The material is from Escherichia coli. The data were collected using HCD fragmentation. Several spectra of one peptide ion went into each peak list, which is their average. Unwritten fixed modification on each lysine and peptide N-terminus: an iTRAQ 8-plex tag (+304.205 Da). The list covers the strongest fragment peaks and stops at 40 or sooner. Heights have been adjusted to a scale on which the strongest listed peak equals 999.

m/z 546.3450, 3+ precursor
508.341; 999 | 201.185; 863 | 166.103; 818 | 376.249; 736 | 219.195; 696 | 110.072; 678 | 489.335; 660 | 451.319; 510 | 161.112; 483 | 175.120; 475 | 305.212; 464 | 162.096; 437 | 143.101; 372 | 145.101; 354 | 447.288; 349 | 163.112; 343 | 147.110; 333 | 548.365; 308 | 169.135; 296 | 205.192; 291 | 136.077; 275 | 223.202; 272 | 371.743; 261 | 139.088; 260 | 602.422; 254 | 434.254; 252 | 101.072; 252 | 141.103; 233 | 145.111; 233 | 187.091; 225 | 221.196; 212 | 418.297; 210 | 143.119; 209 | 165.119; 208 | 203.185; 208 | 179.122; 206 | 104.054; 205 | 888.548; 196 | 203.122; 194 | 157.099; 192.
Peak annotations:
* 305.212 = intact tag
* 376.249 = b1
* 451.319 = y1
* 489.335 = b2
* 508.341 = y2
* 602.422 = b3
* 888.548 = b7
ID: AIITGAGAGIGK
Confidence: 99%
Alternatives: n/a
Elemental formula: C59[13C]14H129N19[15N]2O20; Calculated mass: 1636.0133 Da; From protein: 7alpha-hydroxysteroid dehydrogenase (hdhA, P0AET8); Position in protein: 14-25; Protein's organism: Escherichia coli